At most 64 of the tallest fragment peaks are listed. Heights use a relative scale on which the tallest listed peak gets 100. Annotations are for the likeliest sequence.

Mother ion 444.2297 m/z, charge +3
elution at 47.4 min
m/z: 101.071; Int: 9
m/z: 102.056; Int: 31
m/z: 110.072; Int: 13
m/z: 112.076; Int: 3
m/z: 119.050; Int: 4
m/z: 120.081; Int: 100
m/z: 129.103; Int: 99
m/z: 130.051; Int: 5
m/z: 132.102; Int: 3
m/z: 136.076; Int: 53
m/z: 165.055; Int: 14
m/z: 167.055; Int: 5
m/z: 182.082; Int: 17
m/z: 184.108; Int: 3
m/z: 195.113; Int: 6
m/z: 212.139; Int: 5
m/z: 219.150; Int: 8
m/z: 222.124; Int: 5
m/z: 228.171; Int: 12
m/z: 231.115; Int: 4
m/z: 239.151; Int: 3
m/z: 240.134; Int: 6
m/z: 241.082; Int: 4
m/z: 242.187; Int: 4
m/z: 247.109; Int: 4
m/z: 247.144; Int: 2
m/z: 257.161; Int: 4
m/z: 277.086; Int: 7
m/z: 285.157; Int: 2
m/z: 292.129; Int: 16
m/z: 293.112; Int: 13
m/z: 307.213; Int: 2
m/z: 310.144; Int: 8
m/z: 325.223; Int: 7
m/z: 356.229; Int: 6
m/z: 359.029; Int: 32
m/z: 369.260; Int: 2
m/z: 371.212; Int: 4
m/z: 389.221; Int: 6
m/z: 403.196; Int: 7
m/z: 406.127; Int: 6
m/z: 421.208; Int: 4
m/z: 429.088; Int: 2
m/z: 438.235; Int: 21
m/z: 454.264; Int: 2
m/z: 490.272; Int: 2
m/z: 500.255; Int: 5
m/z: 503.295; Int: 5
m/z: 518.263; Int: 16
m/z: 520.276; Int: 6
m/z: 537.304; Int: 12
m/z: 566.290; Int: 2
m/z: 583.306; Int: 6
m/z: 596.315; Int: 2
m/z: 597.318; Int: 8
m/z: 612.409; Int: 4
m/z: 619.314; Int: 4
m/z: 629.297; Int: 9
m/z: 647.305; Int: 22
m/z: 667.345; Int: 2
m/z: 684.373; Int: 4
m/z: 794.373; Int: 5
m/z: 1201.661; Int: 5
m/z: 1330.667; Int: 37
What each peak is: imm. Q = 101.071, imm. E = 102.056, imm. F = 120.081, imm. Y = 136.076, y1 = 182.082, b3^2 = 195.113, internal-FV-CO = 219.150, internal-VK = 228.171, b2 = 242.187, internal-FV = 247.144, internal-KQ = 257.161, internal-M[+15.9949]E = 277.086, y2-H2O = 292.129, y2-NH3 = 293.112, y2 = 310.144, b3-CH4SO = 325.223, internal-VKQ = 356.229, b3-H2O = 371.212, b3 = 389.221, internal-M[+15.9949]EE = 406.127, y3-NH3 = 421.208, y3 = 438.235, b4-CH4SO = 454.264, a4 = 490.272, b4-H2O = 500.255, internal-FVKQ = 503.295, b4 = 518.263, y4-NH3 = 520.276, y4 = 537.304, b9-H2O^2 = 566.290, b5-CH4SO = 583.306, a5 = 619.314, b5-H2O = 629.297, b5 = 647.305, y5-NH3 = 667.345, y5 = 684.373, b6 = 794.373, precursor = 1330.667
Sequence: KLM[+15.9949]EEFVKQY
Confidence in the match: high, 99%
Chemical formula: C61H95N13O18S
Monoisotopic mass: 1329.6639 Da
Precursor mass error: +2.5 ppm
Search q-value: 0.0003
Protein: LIM and cysteine-rich domains protein 1 (LMCD1, Q9NZU5)
Location: 180-189
Organism: Homo sapiens
Order not fixed by the main ion series: K1-L2

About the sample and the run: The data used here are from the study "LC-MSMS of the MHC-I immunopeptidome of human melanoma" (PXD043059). Sample origin: Homo sapiens. Conditions of this sample: extract: MHC class I immunoprecipitated peptides. The peptides were not produced by a protease digestion step. Data were collected on orbitrap.